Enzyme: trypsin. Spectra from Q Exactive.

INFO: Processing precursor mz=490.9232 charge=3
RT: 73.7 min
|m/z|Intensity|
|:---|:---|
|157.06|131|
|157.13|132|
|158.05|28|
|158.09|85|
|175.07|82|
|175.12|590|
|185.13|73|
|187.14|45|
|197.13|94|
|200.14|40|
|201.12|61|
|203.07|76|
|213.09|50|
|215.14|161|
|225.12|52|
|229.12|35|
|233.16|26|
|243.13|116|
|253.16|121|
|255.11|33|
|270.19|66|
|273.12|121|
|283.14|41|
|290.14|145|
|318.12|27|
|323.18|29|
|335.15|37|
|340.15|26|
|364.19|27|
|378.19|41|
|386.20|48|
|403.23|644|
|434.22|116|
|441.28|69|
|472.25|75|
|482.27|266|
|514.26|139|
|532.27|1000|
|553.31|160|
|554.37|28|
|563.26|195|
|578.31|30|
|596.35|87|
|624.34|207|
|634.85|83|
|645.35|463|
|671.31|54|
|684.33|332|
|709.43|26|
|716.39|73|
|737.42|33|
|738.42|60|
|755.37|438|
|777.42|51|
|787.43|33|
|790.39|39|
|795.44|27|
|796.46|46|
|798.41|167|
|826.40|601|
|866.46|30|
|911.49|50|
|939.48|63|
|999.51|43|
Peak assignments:
- 157.13: int(AL-28)
- 158.09: y1-17
- 175.07: a2
- 175.12: y1
- 185.13: int(AL)
- 201.12: int(N[Deamidated]I-28)
- 203.07: b2
- 213.09: int(PD)
- 215.14: int(LE-28)
- 225.12: int(LE-18)
- 229.12: int(N[Deamidated]I)
- 243.13: int(LE)
- 270.19: int(IR)
- 273.12: y2-17
- 290.14: y2
- 323.18: y5(2+)
- 378.19: b7(2+)
- 386.20: y3-17
- 403.23: y3
- 472.25: b4
- 482.27: int(N[Deamidated]IRP)
- 514.26: y4-18
- 532.27: y4
- 578.31: y10(2+)
- 634.85: y11(2+)
- 645.35: y5
- 684.33: b6
- 716.39: y6
- 755.37: b7
- 787.43: y7
- 798.41: a8
- 826.40: b8
- 911.49: a9
- 939.48: b9
- 999.51: y9
Best hit: SN[Deamidated]IRPDAALELDR
Conf.: strong, 95%
Calculated mass: 1469.7474 Da
Neutral mass: 1469.748 Da